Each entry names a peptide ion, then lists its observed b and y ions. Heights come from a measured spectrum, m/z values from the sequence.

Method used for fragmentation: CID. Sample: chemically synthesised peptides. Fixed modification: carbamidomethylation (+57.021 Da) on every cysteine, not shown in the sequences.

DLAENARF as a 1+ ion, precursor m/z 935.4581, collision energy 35
    507.267; 11 [y4]
    543.241; 2 [b5]
    614.278; 5 [b6]
    707.347; 3 [y6]
    770.379; 12 [b7]
    820.431; 100 [y7]

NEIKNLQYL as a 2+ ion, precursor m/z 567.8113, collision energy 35
    244.093; 20 [b2]
    295.165; 51 [y2]
    300.161; 100 [b5^2]
    357.177; 25 [b3]
    420.732; 9 [b7^2]
    423.224; 7 [y3]
    446.269; 2 [y7^2]
    485.272; 7 [b4]
    502.264; 87 [b8^2]
    510.790; 3 [y8^2]
    536.308; 4 [y4]
    599.315; 2 [b5]
    650.351; 5 [y5]
    712.399; 11 [b6]
    778.446; 31 [y6]
    840.457; 71 [b7]
    891.530; 39 [y7]
    1003.521; 6 [b8]

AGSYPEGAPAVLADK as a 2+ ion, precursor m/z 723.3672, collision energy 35
    262.140; 1 [y2]
    333.177; 14 [y3]
    379.161; 7 [b4]
    446.261; 8 [y4]
    476.214; 2 [b5]
    534.290; 62 [y11^2]
    545.329; 2 [y5]
    605.257; 4 [b6]
    616.366; 19 [y6]
    659.338; 4 [y13^2]
    662.278; 3 [b7]
    687.849; 2 [y14^2]
    713.419; 33 [y7]
    733.315; 2 [b8]
    784.456; 4 [y8]
    841.478; 14 [y9]
    901.405; 2 [b10]
    970.520; 6 [y10]
    1000.473; 7 [b11]
    1067.573; 100 [y11]
    1113.557; 3 [b12]
    1184.595; 2 [b13]
    1299.622; 2 [b14]

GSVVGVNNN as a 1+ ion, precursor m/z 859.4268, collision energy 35
    247.104; 1 [y2]
    343.198; 3 [b4]
    361.147; 31 [y3]
    460.215; 10 [y4]
    499.287; 44 [b6]
    517.237; 72 [y5]
    613.330; 20 [b7]
    616.305; 100 [y6]
    715.373; 16 [y7]
    727.373; 43 [b8]
    802.405; 4 [y8]

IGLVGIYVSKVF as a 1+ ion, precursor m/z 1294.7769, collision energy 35
    440.287; 1 [b5]
    553.371; 2 [b6]
    716.434; 8 [b7]
    742.413; 4 [y6]
    815.503; 12 [b8]
    902.535; 4 [b9]
    912.519; 4 [y8]
    1011.587; 1 [y9]
    1030.630; 25 [b10]
    1124.671; 1 [y10]
    1129.698; 100 [b11]

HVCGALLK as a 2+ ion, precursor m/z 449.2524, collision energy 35
    147.113; 10 [y1]
    237.135; 40 [b2]
    260.197; 7 [y2]
    319.658; 1 [b6^2]
    373.281; 2 [y3]
    376.200; 5 [b7^2]
    380.723; 4 [y7^2]
    501.340; 7 [y5]
    525.224; 7 [b5]
    638.308; 33 [b6]
    661.370; 100 [y6]
    751.392; 36 [b7]
    760.439; 31 [y7]

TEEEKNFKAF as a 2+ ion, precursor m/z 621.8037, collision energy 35
    231.098; 24 [b2]
    237.123; 12 [y2]
    360.140; 8 [b3]
    365.218; 7 [y3]
    442.237; 3 [y7^2]
    489.183; 13 [b4]
    503.746; 17 [b8^2]
    506.759; 21 [y8^2]
    512.287; 9 [y4]
    539.264; 100 [b9^2]
    571.280; 8 [y9^2]
    731.321; 6 [b6]
    754.425; 13 [y6]
    878.389; 20 [b7]
    883.467; 13 [y7]
    1006.484; 21 [b8]
    1012.510; 18 [y8]
    1077.521; 2 [b9]

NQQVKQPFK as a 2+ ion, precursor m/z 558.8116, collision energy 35
    243.109; 34 [b2]
    260.150; 2 [y4^2]
    294.181; 11 [y2]
    371.167; 44 [b3]
    373.732; 8 [y6^2]
    391.234; 100 [y3]
    412.225; 2 [b7^2]
    437.761; 6 [y7^2]
    470.236; 52 [b4]
    485.759; 4 [b8^2]
    501.790; 40 [y8^2]
    519.293; 39 [y4]
    598.331; 8 [b5]
    647.388; 66 [y5]
    726.389; 60 [b6]
    746.456; 65 [y6]
    823.442; 3 [b7]
    874.515; 72 [y7]
    970.510; 23 [b8]

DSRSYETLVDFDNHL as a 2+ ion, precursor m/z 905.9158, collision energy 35
    269.161; 1 [y2]
    359.167; 2 [b3]
    383.204; 6 [y3]
    446.199; 1 [b4]
    476.722; 1 [b8^2]
    486.743; 2 [y8^2]
    498.231; 5 [y4]
    609.263; 4 [b5]
    645.299; 23 [y5]
    657.304; 2 [b11^2]
    683.320; 1 [y11^2]
    714.818; 1 [b12^2]
    726.836; 3 [y12^2]
    738.305; 9 [b6]
    760.326; 24 [y6]
    771.839; 7 [b13^2]
    804.886; 3 [y13^2]
    839.353; 20 [b7]
    840.368; 76 [b14^2]
    848.402; 100 [y14^2]
    859.394; 7 [y7]
    952.437; 10 [b8]
    972.479; 3 [y8]
    1051.505; 28 [b9]
    1073.526; 6 [y9]
    1166.532; 32 [b10]
    1202.569; 2 [y10]
    1313.601; 7 [b11]
    1365.632; 1 [y11]
    1428.628; 14 [b12]
    1452.664; 1 [y12]
    1542.671; 10 [b13]

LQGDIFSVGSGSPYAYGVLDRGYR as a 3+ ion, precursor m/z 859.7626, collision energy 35
    276.156; 2 [y4^2]
    395.204; 4 [y3]
    414.198; 5 [b4]
    527.282; 6 [b5]
    551.305; 10 [y4]
    585.307; 2 [y10^2]
    674.351; 6 [b6]
    715.365; 9 [y12^2]
    758.881; 9 [y13^2]
    761.383; 3 [b7]
    779.416; 2 [y6]
    787.392; 24 [y14^2]
    830.908; 22 [y15^2]
    908.952; 29 [y17^2]
    917.473; 1 [b9]
    935.506; 1 [y8]
    952.469; 73 [y18^2]
    1004.505; 2 [b10]
    1026.003; 100 [y19^2]
    1082.545; 21 [y20^2]
    1140.058; 9 [y21^2]
    1168.569; 98 [y22^2]
    1169.606; 55 [y10]
    1232.598; 1 [y23^2]

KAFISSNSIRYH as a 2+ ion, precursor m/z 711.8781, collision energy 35
    319.140; 7 [y2]
    347.208; 3 [b3]
    460.292; 15 [b4]
    475.241; 17 [y3]
    482.236; 4 [y8^2]
    538.778; 4 [y9^2]
    547.324; 4 [b5]
    552.812; 10 [b10^2]
    588.325; 9 [y4]
    612.312; 34 [y10^2]
    634.356; 22 [b6]
    647.831; 36 [y11^2]
    675.357; 13 [y5]
    748.399; 2 [b7]
    789.400; 17 [y6]
    835.431; 3 [b8]
    876.432; 34 [y7]
    948.515; 8 [b9]
    963.464; 100 [y8]
    1076.548; 30 [y9]
    1104.616; 12 [b10]
    1223.617; 16 [y10]
    1267.679; 21 [b11]
    1294.654; 10 [y11]

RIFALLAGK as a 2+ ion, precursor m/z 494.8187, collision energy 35
    147.113; 10 [y1]
    204.134; 40 [y2]
    270.192; 8 [b2]
    275.171; 41 [y3]
    357.737; 3 [b6^2]
    360.226; 1 [y7^2]
    388.255; 19 [y4]
    393.255; 1 [b7^2]
    417.261; 3 [b3]
    421.766; 4 [b8^2]
    488.298; 12 [b4]
    501.340; 4 [y5]
    572.377; 6 [y6]
    601.382; 34 [b5]
    714.466; 79 [b6]
    719.445; 26 [y7]
    785.503; 100 [b7]
    842.525; 72 [b8]

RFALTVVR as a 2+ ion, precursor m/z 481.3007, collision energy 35
    175.119; 78 [y1]
    237.655; 2 [y4^2]
    244.653; 7 [b4^2]
    274.187; 5 [y2]
    295.176; 2 [b5^2]
    304.177; 4 [b2]
    329.716; 54 [y6^2]
    344.711; 9 [b6^2]
    373.256; 9 [y3]
    375.214; 9 [b3]
    394.245; 10 [b7^2]
    403.250; 7 [y7^2]
    474.303; 24 [y4]
    488.298; 8 [b4]
    587.388; 15 [y5]
    589.346; 17 [b5]
    658.425; 33 [y6]
    688.414; 60 [b6]
    787.482; 100 [b7]
    805.493; 57 [y7]